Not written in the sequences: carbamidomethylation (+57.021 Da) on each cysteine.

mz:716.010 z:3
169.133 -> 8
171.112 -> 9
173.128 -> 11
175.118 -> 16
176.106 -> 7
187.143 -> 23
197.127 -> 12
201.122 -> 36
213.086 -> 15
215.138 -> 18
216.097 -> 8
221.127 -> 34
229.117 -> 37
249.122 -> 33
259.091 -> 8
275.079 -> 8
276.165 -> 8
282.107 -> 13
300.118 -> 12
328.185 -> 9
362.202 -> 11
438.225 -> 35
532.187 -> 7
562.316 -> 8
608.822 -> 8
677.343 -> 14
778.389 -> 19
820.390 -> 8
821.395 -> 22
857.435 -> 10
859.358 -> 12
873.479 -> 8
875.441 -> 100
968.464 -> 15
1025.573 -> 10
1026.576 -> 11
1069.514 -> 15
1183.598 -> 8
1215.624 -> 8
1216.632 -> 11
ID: DLVEGSEEPDSIPTDSIQSK
How sure: 90%
Other candidates: none in contention
Modifications: none | Share of listed intensity explained: 52% | From protein: Mono-ADP ribosylhydrolase 2 (macrod2, A0A671YPJ0) | Location: 401-420 | Species: Sparus aurata
Fragment annotation: 362.202 (y3); 562.316 (y5); 677.343 (y6); 778.389 (y7); 875.441 (y8); 438.225 (y8++); 229.117 (b2); 328.185 (b3); 859.358 (b8); 857.435 (y8-H2O); 201.122 (a2); 213.086 (internal-PD); 216.097 (internal-QS); 259.091 (internal-EE); 282.107 (internal-PDS-H2O); 300.118 (internal-PDS)

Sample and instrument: Species sampled: Sparus aurata. Conditions of this sample: material: skin mucus; treatment: hypoxia. The peptides result from digestion with trypsin. MS instrument: Q Exactive.